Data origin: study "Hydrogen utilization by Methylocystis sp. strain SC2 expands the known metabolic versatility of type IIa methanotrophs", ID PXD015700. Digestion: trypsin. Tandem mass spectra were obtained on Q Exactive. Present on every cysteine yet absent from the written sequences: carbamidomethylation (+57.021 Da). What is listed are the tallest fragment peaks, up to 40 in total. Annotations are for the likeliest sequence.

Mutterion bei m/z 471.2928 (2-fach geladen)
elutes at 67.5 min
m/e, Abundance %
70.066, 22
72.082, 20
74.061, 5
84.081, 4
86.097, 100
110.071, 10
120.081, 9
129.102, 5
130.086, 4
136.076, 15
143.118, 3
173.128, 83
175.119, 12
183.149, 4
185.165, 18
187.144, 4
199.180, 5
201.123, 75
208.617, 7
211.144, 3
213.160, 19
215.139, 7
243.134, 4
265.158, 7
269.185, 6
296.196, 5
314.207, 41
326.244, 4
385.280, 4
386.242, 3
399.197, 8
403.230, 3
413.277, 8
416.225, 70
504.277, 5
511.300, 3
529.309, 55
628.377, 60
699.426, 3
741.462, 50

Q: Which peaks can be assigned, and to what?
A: immonium L/I (86.097), a2 (173.128), b2 (201.123), y4 (416.225), y6 (628.377), y5 (529.309), y7 (741.462), b3 (314.207), immonium P (70.066), immonium V (72.082), LV internal (213.160), LV-CO internal (185.165), y1 (175.119), y4-NH3 (399.197), b4 (413.277), y4^2 (208.617), y5^2 (265.158), b3-H2O (296.196), LP-CO internal (183.149), a4 (385.280), LLV internal (326.244), y5-H2O (511.300), LP internal (211.144)

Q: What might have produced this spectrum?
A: SLLVLPGSR (prob. 99%)

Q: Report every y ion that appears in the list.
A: y1, y4, y5, y6 and y7.

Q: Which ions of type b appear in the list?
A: b2, b3 and b4.